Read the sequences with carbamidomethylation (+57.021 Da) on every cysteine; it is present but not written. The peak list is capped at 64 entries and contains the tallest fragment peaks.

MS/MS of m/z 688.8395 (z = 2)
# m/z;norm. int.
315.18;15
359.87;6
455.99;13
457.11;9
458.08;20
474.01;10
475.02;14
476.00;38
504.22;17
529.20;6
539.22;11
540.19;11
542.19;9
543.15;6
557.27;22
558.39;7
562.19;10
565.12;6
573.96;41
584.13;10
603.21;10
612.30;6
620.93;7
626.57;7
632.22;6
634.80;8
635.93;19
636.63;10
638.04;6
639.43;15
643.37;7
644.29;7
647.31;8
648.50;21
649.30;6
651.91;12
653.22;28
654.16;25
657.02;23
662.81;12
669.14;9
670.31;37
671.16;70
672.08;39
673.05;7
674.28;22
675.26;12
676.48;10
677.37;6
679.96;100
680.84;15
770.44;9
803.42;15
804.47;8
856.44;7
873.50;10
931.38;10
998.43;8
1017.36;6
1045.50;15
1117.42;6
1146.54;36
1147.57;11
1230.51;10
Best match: VMTNQEAVDEIK
Estimated probability: 99%
Next best: none
Mods: none
Molecular formula: C57H97N15O22S
Error: -0.6 ppm
Explained intensity: 37%
Cleavages seen: 10 of 11
Observed mass: 1375.664 Da
Order not fixed by the main ion series: D9-E10
Fragment assignments:
- 504.22: y4
- 557.27: b5-NH3
- 558.39: b5-NH3 M+1
- 573.96: y10(2+)
- 603.21: y5
- 639.43: y11(2+)
- 674.28: y6
- 675.26: y6 M+1
- 679.96: parent-H2O(2+)
- 803.42: y7
- 804.47: y7 M+1
- 856.44: b8-NH3
- 873.50: b8
- 931.38: y8
- 1045.50: y9
- 1117.42: b10
- 1146.54: y10
- 1147.57: y10 M+1
- 1230.51: b11

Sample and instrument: Digest: trypsin. Precursor fragmentation: CID. Fragments were measured at unit resolution, so match them within 0.5 m/z.